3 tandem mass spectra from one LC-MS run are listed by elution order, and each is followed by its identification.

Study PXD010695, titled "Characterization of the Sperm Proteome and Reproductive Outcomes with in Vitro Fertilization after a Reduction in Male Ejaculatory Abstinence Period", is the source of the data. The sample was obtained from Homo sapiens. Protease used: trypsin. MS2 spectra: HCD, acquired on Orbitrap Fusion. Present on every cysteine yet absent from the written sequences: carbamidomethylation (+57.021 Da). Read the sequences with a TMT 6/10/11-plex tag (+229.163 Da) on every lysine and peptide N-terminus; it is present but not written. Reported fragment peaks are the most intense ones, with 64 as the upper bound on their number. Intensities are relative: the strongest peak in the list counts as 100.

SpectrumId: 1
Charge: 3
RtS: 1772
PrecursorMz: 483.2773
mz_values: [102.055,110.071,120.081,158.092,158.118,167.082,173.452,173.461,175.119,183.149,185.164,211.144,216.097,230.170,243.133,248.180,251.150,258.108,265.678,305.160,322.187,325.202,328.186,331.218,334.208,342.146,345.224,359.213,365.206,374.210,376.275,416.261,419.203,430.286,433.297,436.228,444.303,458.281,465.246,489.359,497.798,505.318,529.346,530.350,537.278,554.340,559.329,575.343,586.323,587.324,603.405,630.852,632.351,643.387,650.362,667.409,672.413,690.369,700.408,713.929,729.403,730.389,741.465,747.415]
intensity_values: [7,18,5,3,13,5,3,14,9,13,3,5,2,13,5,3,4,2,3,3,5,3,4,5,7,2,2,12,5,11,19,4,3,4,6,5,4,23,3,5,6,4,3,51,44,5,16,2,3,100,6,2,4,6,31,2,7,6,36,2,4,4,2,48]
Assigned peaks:
175.119: y1 +R
322.187: y2 +F
436.228: y3 +N
537.278: y4 +T
650.362: y5 +L
747.415: y6 +P
374.210: y6^2
359.213: b1 +E
458.281: b2 +V
587.324: b3 +E
700.408: b4 +L
158.092: y1-NH3
305.160: y2-NH3
419.203: y3-NH3
632.351: y5-H2O
729.403: y6-H2O
730.389: y6-NH3
365.206: y6-H2O^2
331.218: a1
430.286: a2
559.329: a3
672.413: a4
183.149: internal-LP-CO
211.144: internal-LP
216.097: internal-TN
243.133: internal-EL
102.055: Imm-E
120.081: Imm-F
230.170: tag ion
Proposed sequence: EVELPLTNFR via the M+1 peak
Confidence in the match: 0.99

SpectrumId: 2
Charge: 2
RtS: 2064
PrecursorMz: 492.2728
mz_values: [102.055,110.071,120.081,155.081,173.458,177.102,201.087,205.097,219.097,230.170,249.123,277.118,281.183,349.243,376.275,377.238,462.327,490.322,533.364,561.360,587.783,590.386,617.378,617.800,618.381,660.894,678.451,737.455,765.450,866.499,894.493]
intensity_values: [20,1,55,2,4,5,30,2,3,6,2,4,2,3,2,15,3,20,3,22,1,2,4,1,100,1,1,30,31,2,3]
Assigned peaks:
219.097: y2 +EA
377.238: b1 +F
490.322: b2 +L
561.360: b3 +A
618.381: b4 +G
765.450: b5 +F
894.493: b6 +E
201.087: y2-H2O
349.243: a1
462.327: a2
533.364: a3
590.386: a4
737.455: a5
866.499: a6
177.102: internal-GF-CO
205.097: internal-GF
249.123: internal-FE-CO
277.118: internal-FE
102.055: Imm-E
120.081: Imm-F
230.170: tag ion
Proposed sequence: FLAGFEA
Confidence in the match: 0.99

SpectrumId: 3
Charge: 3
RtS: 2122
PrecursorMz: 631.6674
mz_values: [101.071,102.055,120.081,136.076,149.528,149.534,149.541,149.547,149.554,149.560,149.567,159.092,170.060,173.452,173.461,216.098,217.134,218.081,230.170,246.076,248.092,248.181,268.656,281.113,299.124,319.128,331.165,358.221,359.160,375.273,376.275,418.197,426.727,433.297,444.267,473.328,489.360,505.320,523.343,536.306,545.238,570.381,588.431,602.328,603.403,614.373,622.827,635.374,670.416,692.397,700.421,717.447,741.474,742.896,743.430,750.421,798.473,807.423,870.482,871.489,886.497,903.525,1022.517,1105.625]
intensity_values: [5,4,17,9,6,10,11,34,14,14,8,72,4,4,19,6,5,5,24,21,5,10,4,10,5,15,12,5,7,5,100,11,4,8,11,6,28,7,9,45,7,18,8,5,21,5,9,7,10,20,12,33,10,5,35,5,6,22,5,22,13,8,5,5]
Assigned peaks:
376.275: y1 +K
536.306: y2 +C
268.656: y2^2
635.374: y3 +V
692.397: y4 +G
807.423: y5 +N[Deamidated]
1022.517: y7 +SQ
444.267: b2 +VD
743.430: b4 +WL
871.489: b5 +Q
101.071: Imm-Q
159.092: Imm-W
230.170: tag ion
Proposed sequence: VDWLQSQN[Deamidated]GVCK
Confidence in the match: 0.99